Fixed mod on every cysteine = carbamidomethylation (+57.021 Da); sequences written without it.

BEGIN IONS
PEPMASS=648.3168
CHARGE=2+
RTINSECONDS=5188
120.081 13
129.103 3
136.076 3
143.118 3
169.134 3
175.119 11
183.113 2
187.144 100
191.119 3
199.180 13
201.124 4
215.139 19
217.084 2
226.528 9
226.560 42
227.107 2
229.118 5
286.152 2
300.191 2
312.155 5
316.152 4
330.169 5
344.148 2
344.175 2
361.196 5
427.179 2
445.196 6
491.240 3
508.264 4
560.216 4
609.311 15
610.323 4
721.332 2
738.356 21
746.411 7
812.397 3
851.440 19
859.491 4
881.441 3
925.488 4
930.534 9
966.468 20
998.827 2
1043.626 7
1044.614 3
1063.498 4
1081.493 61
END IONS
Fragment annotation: 175.119 is y1; 361.196 is y2; 508.264 is y3; 609.311 is y4; 738.356 is y5; 851.440 is y6; 966.468 is y7; 1081.493 is y8; 215.139 is b2; 330.169 is b3; 445.196 is b4; 344.175 is y2-17; 491.240 is y3-17; 721.332 is y5-17; 312.155 is b3-18; 427.179 is b4-18; 187.144 is a2; 201.124 is internal-LD-28; 229.118 is internal-LD; 344.148 is internal-LDD; 120.081 is Imm-F
ID: TLDDLETFWR
ID confidence: very high
PTMs: none
Chemical formula: C59H86N14O19
Calculated mass: 1294.6194 Da
Share of listed intensity explained: 69%
Backbone bonds with an ion: 8 of 9
Residues whose order the peaks leave open: T1-L2

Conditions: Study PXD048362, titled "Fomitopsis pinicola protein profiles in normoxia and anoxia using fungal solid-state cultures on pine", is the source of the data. The sample was obtained from Fomitopsis pinicola. Proteins run briefly into SDS-PAGE, excised as a single band, trypsin digested; peptides analysed by LC-MS/MS on an Orbitrap (Q-Exactive HF / Exploris 480). Proteolytic enzyme: trypsin. Instrument | Orbitrap Exploris 480.